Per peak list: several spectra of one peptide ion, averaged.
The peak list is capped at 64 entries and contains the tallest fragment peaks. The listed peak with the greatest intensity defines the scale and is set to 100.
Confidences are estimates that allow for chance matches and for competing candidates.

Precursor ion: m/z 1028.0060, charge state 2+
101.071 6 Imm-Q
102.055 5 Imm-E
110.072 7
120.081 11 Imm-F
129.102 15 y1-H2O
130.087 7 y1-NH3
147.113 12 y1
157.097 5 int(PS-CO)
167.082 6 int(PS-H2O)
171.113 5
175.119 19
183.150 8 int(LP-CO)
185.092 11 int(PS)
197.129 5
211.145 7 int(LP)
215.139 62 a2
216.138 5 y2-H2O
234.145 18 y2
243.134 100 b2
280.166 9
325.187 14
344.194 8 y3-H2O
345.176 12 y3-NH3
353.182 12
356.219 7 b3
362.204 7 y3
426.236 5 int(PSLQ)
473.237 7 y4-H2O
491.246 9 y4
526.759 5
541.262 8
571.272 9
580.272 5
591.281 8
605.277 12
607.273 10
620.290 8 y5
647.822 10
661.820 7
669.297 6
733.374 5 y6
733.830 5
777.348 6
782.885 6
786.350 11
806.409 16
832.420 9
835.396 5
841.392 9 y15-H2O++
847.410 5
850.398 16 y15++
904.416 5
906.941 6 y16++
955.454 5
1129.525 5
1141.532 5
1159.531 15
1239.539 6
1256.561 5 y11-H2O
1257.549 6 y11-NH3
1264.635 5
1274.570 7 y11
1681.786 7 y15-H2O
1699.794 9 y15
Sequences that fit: {"LELPSLQDFGALLEEQSK plus a potassium ion in place of a proton (+37.956 Da), site not determined": "99%"}
From protein: Pyruvate dehydrogenase E1 component (aceE, P0AFG8)
Taxon: Escherichia coli

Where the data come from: The sample material stems from Escherichia coli. The peptide ions were fragmented by HCD.